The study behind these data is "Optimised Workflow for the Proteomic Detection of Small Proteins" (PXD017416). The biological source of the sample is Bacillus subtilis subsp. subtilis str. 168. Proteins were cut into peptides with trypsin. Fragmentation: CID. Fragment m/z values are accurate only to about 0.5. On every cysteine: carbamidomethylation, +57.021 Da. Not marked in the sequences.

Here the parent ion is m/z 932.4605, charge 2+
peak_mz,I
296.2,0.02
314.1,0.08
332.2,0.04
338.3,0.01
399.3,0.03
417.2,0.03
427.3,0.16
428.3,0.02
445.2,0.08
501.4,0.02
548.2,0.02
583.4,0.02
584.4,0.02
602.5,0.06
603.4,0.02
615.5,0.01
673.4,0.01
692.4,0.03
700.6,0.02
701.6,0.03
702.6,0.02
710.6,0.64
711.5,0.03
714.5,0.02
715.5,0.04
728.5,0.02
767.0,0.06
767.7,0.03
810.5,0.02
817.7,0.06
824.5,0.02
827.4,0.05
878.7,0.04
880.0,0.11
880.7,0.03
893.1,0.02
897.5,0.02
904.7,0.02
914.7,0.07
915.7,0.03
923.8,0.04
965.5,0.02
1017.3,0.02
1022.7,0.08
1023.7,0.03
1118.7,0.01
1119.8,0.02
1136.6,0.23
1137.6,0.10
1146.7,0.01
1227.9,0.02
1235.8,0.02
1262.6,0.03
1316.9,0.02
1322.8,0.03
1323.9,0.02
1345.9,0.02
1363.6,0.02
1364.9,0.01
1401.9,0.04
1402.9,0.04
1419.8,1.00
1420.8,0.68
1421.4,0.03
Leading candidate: TETIPSVNGSYLTYYR (0.99)
Elemental formula: C84H126N20O28
Monoisotopic mass: 1862.9050 Da
Mass error: +0.8 ppm
Organism: Bacillus subtilis
Precursor neutral mass: 1862.906 Da
Stretches of unproven order: T1-E2, T13-R16
Fragment matches: y4 602.5 | y5 715.5 | y6 878.7 | y7 965.5 | y8 1022.7 | y9 1136.6 | y10 1235.8 | y11 1322.8 | y12 1419.8 | y13^2 767.0 | y14^2 817.7 | b3 332.2 | b4 445.2 | y12-18 1401.9 | y12-17 1402.9 | b3-18 314.1 | b4-18 427.3 | a4 417.2 | a7 700.6 | y12^2 or b7-18 710.6 | precursor-18^2 923.8 | b4-18+i 428.3 | y4+i 603.4 | y8+i 1023.7 | y9+i 1137.6 | y11+i 1323.9 | y12+i 1420.8